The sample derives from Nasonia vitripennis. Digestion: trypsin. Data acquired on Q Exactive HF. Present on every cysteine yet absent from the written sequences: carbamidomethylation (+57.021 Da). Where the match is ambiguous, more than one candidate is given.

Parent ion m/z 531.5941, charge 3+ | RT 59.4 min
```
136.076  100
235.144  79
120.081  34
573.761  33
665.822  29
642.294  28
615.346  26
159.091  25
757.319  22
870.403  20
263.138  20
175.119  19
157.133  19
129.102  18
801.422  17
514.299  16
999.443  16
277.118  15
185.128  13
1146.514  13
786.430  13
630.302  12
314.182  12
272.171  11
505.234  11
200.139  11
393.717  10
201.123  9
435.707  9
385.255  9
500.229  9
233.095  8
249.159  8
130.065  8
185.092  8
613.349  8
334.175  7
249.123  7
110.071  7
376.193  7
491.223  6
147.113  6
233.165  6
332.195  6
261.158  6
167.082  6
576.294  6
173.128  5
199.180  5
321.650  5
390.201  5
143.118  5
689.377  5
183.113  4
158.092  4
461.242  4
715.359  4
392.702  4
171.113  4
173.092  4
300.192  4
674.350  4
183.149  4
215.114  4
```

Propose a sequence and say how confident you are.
{"YVALFELDHENSR": "near certain, 99%"}

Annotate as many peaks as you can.
y1 (175.119) | y3 (376.193) | y4 (505.234) | y5 (642.294) | y5^2 (321.650) | y6 (757.319) | y7 (870.403) | y7^2 (435.707) | y8 (999.443) | y8^2 (500.229) | y9 (1146.514) | y9^2 (573.761) | y10^2 (630.302) | y11^2 (665.822) | y12^2 (715.359) | b2 (263.138) | b3 (334.175) | y1-NH3 (158.092) | y8-H2O^2 (491.223) | a2 (235.144) | VA-CO internal (143.118) | AL-CO internal (157.133) | VA internal (171.113) | AL internal (185.128) | LF-CO internal (233.165) | FE-CO internal (249.123) | LF internal (261.158) | FE internal (277.118) | ALF internal (332.195) | LFE internal (390.201) | imm(H) (110.071) | imm(F) (120.081) | imm(Y) (136.076)